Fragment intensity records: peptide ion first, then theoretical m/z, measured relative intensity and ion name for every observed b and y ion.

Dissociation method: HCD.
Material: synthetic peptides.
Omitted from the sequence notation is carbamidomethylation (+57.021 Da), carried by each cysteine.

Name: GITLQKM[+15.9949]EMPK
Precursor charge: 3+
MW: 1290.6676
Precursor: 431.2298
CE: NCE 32
M/Z,norm. int.,label
147.113,24,y1
171.113,39,b2
244.166,100,y2
272.160,8,b3
375.206,17,y3
390.193,4,y6++
454.222,10,y7++
504.249,10,y4
510.764,18,y8++
561.288,31,y9++
651.284,16,y5
779.379,23,y6
907.438,16,y7
$$$$

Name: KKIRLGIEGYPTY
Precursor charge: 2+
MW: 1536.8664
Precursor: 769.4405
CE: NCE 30
M/Z,norm. int.,label
182.081,5,y1
257.197,2,b2
283.129,22,y2
370.281,2,b3
380.182,100,y3
498.322,4,b9++
526.382,4,b4
543.245,4,y4
579.853,33,b10++
628.380,22,b11++
639.466,2,b5
678.904,18,b12++
696.488,2,b6
705.393,2,y12++
809.572,6,b7
938.615,10,b8
995.636,9,b9
1158.699,63,b10
1168.600,2,y10
1281.684,4,y11
$$$$

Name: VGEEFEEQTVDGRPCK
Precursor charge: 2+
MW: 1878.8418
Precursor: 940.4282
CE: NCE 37
M/Z,norm. int.,label
157.097,21,b2
286.140,24,b3
307.143,8,y2
404.196,22,y3
415.182,18,b4
617.319,100,y5
732.346,34,y6
733.341,10,y12++
831.414,19,y7
932.462,48,y8
1060.520,22,y9
1189.563,38,y10
1318.606,31,y11
1465.674,14,y12
1476.660,4,b13
$$$$

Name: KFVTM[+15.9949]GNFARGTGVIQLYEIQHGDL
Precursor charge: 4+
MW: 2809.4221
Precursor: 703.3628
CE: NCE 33
M/Z,norm. int.,label
132.102,18,y1
276.171,4,b2
341.680,3,y6++
375.239,6,b3
406.201,4,y7++
441.209,41,y4
476.287,2,b4
487.733,5,y8++
544.275,2,y9++
569.268,10,y5
623.322,2,b5
663.835,4,b12++
682.352,19,y6
692.346,29,b13++
741.880,100,b14++
742.891,30,y13++
794.387,3,b7
798.422,50,b15++
811.394,23,y7
862.451,39,b16++
893.783,3,b24+++
894.783,4,y24+++
918.993,8,b17++
974.458,24,y8
1065.046,2,b19++
1087.542,11,y9
$$$$